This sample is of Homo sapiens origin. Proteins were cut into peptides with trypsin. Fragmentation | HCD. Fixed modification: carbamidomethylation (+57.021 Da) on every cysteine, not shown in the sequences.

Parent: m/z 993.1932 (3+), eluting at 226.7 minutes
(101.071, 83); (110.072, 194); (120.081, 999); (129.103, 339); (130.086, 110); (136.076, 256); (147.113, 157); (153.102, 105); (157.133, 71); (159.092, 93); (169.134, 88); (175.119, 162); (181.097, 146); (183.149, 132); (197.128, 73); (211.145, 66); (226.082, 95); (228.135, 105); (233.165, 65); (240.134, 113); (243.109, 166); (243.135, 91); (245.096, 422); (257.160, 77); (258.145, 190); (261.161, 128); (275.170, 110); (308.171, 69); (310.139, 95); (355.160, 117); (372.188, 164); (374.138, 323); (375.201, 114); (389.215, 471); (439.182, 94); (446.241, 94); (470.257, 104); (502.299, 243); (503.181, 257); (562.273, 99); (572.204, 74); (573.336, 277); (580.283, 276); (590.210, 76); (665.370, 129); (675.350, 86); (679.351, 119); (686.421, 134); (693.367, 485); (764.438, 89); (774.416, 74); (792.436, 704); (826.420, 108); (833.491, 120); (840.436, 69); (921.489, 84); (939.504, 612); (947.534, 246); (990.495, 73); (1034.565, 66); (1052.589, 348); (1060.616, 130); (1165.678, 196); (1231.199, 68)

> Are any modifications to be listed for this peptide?
Reportable modification: yes; oxidation on M14.

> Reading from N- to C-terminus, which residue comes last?
Lysine (K)

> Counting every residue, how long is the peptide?
The peptide has 27 residues.

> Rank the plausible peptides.
IGHGGSALVFLLPM(+15.99)EESYINFLAINQK (confidence 99%)

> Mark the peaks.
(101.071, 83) imm Q; (110.072, 194) imm H; (120.081, 999) imm F; (129.103, 339) y1-H2O; (130.086, 110) y1-NH3; (136.076, 256) imm Y; (147.113, 157) y1; (153.102, 105) b2-H2O; (157.133, 71) unknown; (159.092, 93) unknown; (169.134, 88) unknown; (175.119, 162) unknown; (181.097, 146) unknown; (183.149, 132) internal LP-CO; (197.128, 73) unknown; (211.145, 66) internal LP; (226.082, 95) unknown; (228.135, 105) internal IN; (233.165, 65) internal FL-CO; (240.134, 113) unknown; (243.109, 166) internal NQ; (243.135, 91) unknown; (245.096, 422) internal PM(+15.99); (257.160, 77) y2-H2O; (258.145, 190) y2-NH3; (261.161, 128) internal FL; (275.170, 110) y2; (308.171, 69) b3; (310.139, 95) unknown; (355.160, 117) unknown; (372.188, 164) y3-NH3; (374.138, 323) internal PM(+15.99)E; (375.201, 114) internal INF; (389.215, 471) y3; (439.182, 94) unknown; (446.241, 94) internal NFLA; (470.257, 104) b10(2+); (502.299, 243) y4; (503.181, 257) internal PM(+15.99)EE; (562.273, 99) b7-H2O; (572.204, 74) unknown; (573.336, 277) y5; (580.283, 276) b7; (590.210, 76) internal PM(+15.99)EES; (665.370, 129) a8; (675.350, 86) b8-H2O; (679.351, 119) unknown; (686.421, 134) y6; (693.367, 485) b8; (764.438, 89) a9; (774.416, 74) unknown; (792.436, 704) b9; (826.420, 108) unknown; (833.491, 120) y7; (840.436, 69) unknown; (921.489, 84) b10-H2O; (939.504, 612) b10; (947.534, 246) y8; (990.495, 73) unknown; (1034.565, 66) unknown; (1052.589, 348) b11; (1060.616, 130) y9; (1165.678, 196) b12; (1231.199, 68) unknown

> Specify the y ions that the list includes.
y1, y2, y3, y4, y5, y6, y7, y8 and y9.

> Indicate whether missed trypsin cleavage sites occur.
No site was missed.

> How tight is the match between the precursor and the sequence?
Since the calculated m/z is 993.1879, the error works out to +5.3 ppm.